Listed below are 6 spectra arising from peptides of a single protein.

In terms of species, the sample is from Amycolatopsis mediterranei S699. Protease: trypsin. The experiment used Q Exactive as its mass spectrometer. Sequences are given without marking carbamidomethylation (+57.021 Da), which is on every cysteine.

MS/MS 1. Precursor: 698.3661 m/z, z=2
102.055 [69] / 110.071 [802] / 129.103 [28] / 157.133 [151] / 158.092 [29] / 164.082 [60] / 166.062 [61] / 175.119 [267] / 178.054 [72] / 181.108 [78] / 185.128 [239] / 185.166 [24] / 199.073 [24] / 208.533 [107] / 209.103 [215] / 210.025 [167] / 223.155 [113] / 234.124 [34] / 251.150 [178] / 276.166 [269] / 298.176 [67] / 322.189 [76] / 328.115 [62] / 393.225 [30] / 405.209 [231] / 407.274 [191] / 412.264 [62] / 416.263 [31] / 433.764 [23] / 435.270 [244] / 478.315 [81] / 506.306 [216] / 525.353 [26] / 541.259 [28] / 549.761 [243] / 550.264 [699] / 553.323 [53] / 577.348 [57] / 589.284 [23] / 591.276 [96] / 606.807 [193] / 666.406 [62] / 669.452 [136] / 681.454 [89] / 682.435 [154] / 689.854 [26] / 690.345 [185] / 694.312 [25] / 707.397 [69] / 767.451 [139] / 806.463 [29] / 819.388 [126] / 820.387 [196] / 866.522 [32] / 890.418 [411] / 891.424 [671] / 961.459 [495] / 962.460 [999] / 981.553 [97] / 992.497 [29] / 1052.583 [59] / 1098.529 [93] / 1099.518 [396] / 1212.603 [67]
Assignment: ALLHAAEVADETR (very high, 99%)
Peak labels: 110.071 -> immonium H; 961.459 -> y9; 890.418 -> y8; 276.166 -> y2; 175.119 -> y1; 435.270 -> b4; 549.761 -> y10^2+; 185.128 -> b2; 405.209 -> y3; 506.306 -> b5; 209.103 -> int HA; 407.274 -> a4; 690.345 -> y6; 251.150 -> int LH; 157.133 -> a2; 819.388 -> y7; 223.155 -> int LH-CO; 591.276 -> y5; 1098.529 -> y10; 478.315 -> a5; 181.108 -> int HA-CO; 322.189 -> int LHA; 102.055 -> immonium E; 577.348 -> b6; 393.225 -> int LHAA; 158.092 -> y1-NH3; 541.259 -> y10-NH3^2+; 689.854 -> precursor-NH3^2+

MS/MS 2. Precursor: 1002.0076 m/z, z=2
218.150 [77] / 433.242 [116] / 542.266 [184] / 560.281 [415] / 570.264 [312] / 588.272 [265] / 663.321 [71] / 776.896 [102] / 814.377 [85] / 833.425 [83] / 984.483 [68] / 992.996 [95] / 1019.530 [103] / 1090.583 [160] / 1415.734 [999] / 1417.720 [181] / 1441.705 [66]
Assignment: VTYSHPEVASVGLTESQAK (very high, 99%)
Peak labels: 1415.734 -> y14; 560.281 -> a5; 570.264 -> b5-H2O; 588.272 -> b5; 1090.583 -> y11; 433.242 -> y4; 1019.530 -> y10; 776.896 -> y15^2+; 992.996 -> precursor-H2O^2+; 814.377 -> b7; 833.425 -> y8; 218.150 -> y2; 663.321 -> y6; 984.483 -> b9; 1441.705 -> b14

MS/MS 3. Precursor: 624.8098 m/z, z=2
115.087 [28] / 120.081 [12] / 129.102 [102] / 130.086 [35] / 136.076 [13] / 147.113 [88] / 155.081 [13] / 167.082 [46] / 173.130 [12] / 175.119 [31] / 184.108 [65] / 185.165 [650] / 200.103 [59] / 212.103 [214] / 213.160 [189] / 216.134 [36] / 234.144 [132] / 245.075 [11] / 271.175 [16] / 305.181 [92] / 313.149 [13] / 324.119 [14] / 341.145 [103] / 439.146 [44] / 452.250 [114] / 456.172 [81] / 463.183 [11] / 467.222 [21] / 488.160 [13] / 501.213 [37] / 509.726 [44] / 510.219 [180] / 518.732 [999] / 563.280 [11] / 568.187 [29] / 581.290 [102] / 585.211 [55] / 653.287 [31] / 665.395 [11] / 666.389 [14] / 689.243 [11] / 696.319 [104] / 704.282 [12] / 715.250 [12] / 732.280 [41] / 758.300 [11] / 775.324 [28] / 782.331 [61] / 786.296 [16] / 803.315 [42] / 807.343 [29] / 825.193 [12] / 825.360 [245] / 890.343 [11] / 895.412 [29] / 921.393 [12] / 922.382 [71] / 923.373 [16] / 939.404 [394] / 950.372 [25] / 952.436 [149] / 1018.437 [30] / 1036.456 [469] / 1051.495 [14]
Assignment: LVPNEDEFASK (very high, 99%)
Peak labels: 518.732 -> y9^2+; 185.165 -> a2; 1036.456 -> y9; 939.404 -> y8; 825.360 -> y7; 212.103 -> int PN; 213.160 -> b2; 510.219 -> y9-NH3^2+; 234.144 -> y2; 452.250 -> y4; 696.319 -> y6; 341.145 -> int PNE; 581.290 -> y5; 129.102 -> y1-H2O; 305.181 -> y3; 147.113 -> y1; 456.172 -> int PNED; 922.382 -> y8-NH3; 184.108 -> int PN-CO; 585.211 -> int PNEDE; 509.726 -> y9-H2O^2+; 732.280 -> int PNEDEF; 216.134 -> y2-H2O; 130.086 -> y1-NH3; 1018.437 -> y9-H2O; 807.343 -> y7-H2O; 488.160 -> int NEDE; 921.393 -> y8-H2O; 120.081 -> immonium F; 245.075 -> int ED; 463.183 -> int DEFA; 563.280 -> y5-H2O

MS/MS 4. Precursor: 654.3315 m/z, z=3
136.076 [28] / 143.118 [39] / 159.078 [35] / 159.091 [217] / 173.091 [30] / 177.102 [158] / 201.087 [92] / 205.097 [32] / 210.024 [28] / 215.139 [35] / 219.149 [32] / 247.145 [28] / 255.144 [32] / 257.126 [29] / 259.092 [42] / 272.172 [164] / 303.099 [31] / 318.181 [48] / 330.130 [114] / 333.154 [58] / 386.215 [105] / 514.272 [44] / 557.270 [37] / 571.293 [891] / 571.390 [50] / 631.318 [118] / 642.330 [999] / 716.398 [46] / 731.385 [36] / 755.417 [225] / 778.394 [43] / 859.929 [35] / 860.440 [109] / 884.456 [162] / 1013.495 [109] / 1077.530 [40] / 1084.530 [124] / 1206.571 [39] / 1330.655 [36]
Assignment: GFQQGIFVAEEIAGQNPR (very high, 99%)
Peak labels: 642.330 -> y6; 571.293 -> y5; 755.417 -> y7; 272.172 -> y2; 884.456 -> y8; 177.102 -> a2; 1084.530 -> y10; 631.318 -> b6; 330.130 -> int AEE; 1013.495 -> y9; 860.440 -> b8-NH3; 386.215 -> y3; 201.087 -> int AE; 333.154 -> b3; 318.181 -> int GIF; 514.272 -> y4; 778.394 -> b7; 259.092 -> int EE; 1077.530 -> b10; 1206.571 -> b11; 1330.655 -> y12; 219.149 -> int FV-CO; 255.144 -> y2-NH3; 205.097 -> b2; 173.091 -> int AE-CO; 257.126 -> int QQ; 247.145 -> int FV

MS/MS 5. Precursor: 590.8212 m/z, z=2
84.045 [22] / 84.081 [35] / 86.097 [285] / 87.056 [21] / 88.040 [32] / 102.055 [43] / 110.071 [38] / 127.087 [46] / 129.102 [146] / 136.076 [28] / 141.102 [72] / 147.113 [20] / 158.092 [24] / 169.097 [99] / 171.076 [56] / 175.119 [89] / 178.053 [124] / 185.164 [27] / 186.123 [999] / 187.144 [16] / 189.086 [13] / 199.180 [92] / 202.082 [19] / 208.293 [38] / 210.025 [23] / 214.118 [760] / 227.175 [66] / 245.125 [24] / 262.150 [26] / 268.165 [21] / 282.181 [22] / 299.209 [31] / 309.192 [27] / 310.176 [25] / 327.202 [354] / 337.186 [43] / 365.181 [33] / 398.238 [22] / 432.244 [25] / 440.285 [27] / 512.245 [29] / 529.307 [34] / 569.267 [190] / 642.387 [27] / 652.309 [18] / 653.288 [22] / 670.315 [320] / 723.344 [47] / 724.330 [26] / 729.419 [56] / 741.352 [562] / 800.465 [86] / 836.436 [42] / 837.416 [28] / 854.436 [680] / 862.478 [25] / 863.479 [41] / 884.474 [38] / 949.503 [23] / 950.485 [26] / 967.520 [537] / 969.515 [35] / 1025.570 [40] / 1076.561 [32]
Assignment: NVILATGSYSR (very high, 99%)
Peak labels: 186.123 -> a2; 214.118 -> b2; 854.436 -> y8; 741.352 -> y7; 967.520 -> y9; 327.202 -> b3; 670.315 -> y6; 86.097 -> immonium L/I; 569.267 -> y5; 199.180 -> int IL-CO; 175.119 -> y1; 227.175 -> int IL; 723.344 -> y7-H2O; 299.209 -> a3; 512.245 -> y4; 837.416 -> y8-NH3; 136.076 -> immonium Y; 309.192 -> b3-H2O; 440.285 -> b4; 950.485 -> y9-NH3; 262.150 -> y2; 724.330 -> y7-NH3; 310.176 -> b3-NH3; 158.092 -> y1-NH3; 245.125 -> y2-NH3; 949.503 -> y9-H2O; 653.288 -> y6-NH3; 87.056 -> a1; 652.309 -> y6-H2O

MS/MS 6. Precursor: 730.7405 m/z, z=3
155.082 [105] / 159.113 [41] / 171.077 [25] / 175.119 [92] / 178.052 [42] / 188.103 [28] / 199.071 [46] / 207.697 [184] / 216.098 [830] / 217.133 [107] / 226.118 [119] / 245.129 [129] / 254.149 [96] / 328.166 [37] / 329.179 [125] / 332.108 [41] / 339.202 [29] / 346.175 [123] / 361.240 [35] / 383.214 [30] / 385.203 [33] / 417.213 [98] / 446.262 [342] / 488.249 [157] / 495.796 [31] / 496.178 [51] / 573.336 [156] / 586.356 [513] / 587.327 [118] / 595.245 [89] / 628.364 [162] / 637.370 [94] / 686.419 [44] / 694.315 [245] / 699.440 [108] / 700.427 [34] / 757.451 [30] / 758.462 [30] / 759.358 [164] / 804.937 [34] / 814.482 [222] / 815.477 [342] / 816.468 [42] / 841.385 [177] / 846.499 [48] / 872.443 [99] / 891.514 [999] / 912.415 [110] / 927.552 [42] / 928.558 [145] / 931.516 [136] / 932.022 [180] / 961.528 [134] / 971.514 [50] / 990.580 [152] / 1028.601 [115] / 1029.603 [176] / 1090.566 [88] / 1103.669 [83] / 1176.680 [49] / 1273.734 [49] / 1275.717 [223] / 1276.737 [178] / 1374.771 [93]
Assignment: TNLPGVYAVGDIVPGLQLAHR (very high, 99%)
Peak labels: 891.514 -> y8; 216.098 -> b2; 446.262 -> y8^2+; 1275.717 -> y12; 932.022 -> y18^2+ 13C; 488.249 -> int PGVYA; 990.580 -> y9; 931.516 -> y18^2+; 329.179 -> b3; 417.213 -> int PGVY; 254.149 -> int PGV; 1374.771 -> y13; 175.119 -> y1; 1103.669 -> y10; 199.071 -> b2-NH3; 804.937 -> y15^2+; 495.796 -> y9^2+; 383.214 -> y3; 188.103 -> a2
Likely also present: DAGHDVVFATSEDFLPQLTK/3 at m/z 730.70, with 496.178 -> b5; 586.356 -> y5; 595.245 -> b6; 694.315 -> b7; 699.440 -> y6; 841.385 -> b8; 912.415 -> b9; 961.528 -> y8

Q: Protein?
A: Dihydrolipoyl dehydrogenase (RAM_11050, A0A9R0NU49).

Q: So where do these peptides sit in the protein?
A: ALLHAAEVADETR (53-65), NVILATGSYSR (134-144), LVPNEDEFASK (203-213), TNLPGVYAVGDIVPGLQLAHR (292-312), GFQQGIFVAEEIAGQNPR (313-330), VTYSHPEVASVGLTESQAK (340-358).

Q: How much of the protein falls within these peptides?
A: The peptides cover 93 of the 457 residues, i.e. 20%.